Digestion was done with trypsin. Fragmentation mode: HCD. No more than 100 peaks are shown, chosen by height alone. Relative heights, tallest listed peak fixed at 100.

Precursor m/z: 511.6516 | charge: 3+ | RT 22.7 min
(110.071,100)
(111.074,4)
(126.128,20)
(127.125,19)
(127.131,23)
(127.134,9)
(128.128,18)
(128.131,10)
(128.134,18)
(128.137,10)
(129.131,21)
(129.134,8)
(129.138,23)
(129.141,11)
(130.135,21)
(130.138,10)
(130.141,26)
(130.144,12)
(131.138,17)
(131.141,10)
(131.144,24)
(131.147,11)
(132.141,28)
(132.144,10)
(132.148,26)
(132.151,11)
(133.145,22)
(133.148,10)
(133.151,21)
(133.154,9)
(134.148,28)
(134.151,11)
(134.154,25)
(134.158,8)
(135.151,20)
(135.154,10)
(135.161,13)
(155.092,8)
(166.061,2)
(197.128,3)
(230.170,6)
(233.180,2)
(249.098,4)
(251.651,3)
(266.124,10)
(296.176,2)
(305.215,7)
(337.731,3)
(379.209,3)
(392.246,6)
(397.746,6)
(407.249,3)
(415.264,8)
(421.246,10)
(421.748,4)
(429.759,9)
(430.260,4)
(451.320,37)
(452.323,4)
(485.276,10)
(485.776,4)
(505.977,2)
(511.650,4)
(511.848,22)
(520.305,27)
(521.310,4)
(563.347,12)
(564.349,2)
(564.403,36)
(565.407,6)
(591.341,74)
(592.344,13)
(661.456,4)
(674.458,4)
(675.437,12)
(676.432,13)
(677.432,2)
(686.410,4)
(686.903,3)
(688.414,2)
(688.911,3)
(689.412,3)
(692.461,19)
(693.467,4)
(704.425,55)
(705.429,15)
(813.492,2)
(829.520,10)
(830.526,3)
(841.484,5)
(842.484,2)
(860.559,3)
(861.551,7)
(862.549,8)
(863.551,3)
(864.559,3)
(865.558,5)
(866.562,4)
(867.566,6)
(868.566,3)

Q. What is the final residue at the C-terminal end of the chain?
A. Lysine [K].

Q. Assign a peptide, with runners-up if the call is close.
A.
- [TMTpro]-SQAIHQLK[TMTpro] [almost certain]

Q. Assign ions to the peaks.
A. y(1) at 451.320, y(2) at 564.403, y(3) at 692.461, y(4) at 829.520, y(4)^2 at 415.264, b(1) at 392.246, b(2) at 520.305, b(3) at 591.341, b(4) at 704.425, b(5) at 841.484, b(5)^2 at 421.246, b(6)^2 at 485.276, y(3)-17 at 675.437, b(4)-18 at 686.410, a(3) at 563.347, a(4) at 676.432, a(5) at 813.492, precursor-17^3 at 505.977, precursor^3 at 511.650, int. HQ at 266.124, int. IHQ at 379.209, imm(H) at 110.071, tag ion at 305.215, reporter at 126.128, reporter at 127.125, reporter at 127.131, reporter at 127.134, reporter at 128.128, reporter at 128.131, reporter at 128.134, reporter at 128.137, reporter at 129.131, reporter at 129.134, reporter at 129.138, reporter at 129.141, reporter at 130.135, reporter at 130.138, reporter at 130.141, reporter at 130.144, reporter at 131.138, reporter at 131.141, reporter at 131.144, reporter at 131.147, reporter at 132.141, reporter at 132.144, reporter at 132.148, reporter at 132.151, reporter at 133.145, reporter at 133.148, reporter at 133.151, reporter at 133.154, reporter at 134.148, reporter at 134.151, reporter at 134.154, reporter at 134.158, reporter at 135.151, reporter at 135.154, reporter at 135.161, imm(H) isotope at 111.074, b(5)^2 isotope at 421.748, y(1) isotope at 452.323, b(6)^2 isotope at 485.776, b(2) isotope at 521.310, a(3) isotope at 564.349, y(2) isotope at 565.407, b(3) isotope at 592.344, a(4) isotope at 677.432, y(3) isotope at 693.467, b(4) isotope at 705.429, y(4) isotope at 830.526, b(5) isotope at 842.484

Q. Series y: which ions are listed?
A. y1, y2, y3 and y4.

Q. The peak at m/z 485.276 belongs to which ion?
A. The identity of the m/z 485.276 peak is b(6)^2: the first 6 residues (SQAIHQ), charge 2+.